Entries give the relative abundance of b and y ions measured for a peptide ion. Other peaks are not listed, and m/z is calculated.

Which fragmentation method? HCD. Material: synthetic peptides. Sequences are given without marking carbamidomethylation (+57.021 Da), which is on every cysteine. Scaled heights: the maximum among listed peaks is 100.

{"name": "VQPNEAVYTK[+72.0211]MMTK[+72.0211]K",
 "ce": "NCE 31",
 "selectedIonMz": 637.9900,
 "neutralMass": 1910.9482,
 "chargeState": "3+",
 "mz": [147.113,228.134,325.187,347.229,355.682,448.277,455.740,506.264,568.273,579.317,587.796,637.330,639.310,710.358,738.378,783.371,842.918,883.429,901.441,910.474,1002.489,1011.521,1174.585,1202.605,1273.653,1344.690,1473.733,1587.776],
 "intensity": [14.8,18.1,0.4,9.0,0.3,12.3,2.2,3.0,5.7,17.7,2.1,100.0,6.6,17.4,8.2,2.6,1.9,2.2,0.6,7.7,1.4,11.2,9.2,0.6,2.2,0.6,0.4,0.2],
 "label": ["y1","b2","b3","y2","y5²⁺","y3","y6²⁺","y7²⁺","b5","y4","y8²⁺","y9²⁺","b6","y5","b7","b13²⁺","y13²⁺","b14²⁺","b8","y6","b9","y7","y8","b10","y9","y10","y11","y12"]}

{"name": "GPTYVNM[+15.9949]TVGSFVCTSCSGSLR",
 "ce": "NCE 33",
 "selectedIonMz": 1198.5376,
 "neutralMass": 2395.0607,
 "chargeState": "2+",
 "mz": [155.081,175.119,256.129,288.203,375.235,419.193,432.257,518.261,519.289,979.455,1630.724,1878.814],
 "intensity": [37.6,61.4,100.0,17.9,9.8,55.9,37.2,29.8,41.8,10.0,10.2,21.4],
 "label": ["b2","y1","b3","y2","y3","b4","y4","b5","y5","b9","b15","y17"]}

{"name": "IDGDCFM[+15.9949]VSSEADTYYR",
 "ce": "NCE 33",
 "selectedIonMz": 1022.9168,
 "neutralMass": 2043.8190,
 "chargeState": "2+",
 "mz": [175.119,286.140,401.167],
 "intensity": [100.0,52.2,45.5],
 "label": ["y1","b3","b4"]}

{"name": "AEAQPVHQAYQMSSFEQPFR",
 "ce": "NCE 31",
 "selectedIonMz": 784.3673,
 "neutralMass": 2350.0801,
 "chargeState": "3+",
 "mz": [175.119,201.087,272.124,322.187,419.240,466.733,547.299,612.294,677.814,710.322,823.410,861.421,878.399,910.442,932.458,976.460,997.474,1015.457,1095.522,1128.514,1140.529,1223.580,1256.573,1354.621,1419.636,1618.732],
 "intensity": [100.0,92.9,39.9,9.5,44.9,3.5,28.8,18.5,1.7,10.1,24.4,16.1,37.5,62.2,40.9,61.8,68.2,1.1,19.1,24.1,10.7,5.6,8.7,10.6,3.2,6.0],
 "label": ["y1","b2","b3","y2","y3","b9²⁺","y4","b11²⁺","b12²⁺","y11²⁺","y6","b8","y14²⁺","y7","b9","y16²⁺","y8","b18²⁺","b10","y9","y19²⁺","b11","y10","b12","y11","y13"]}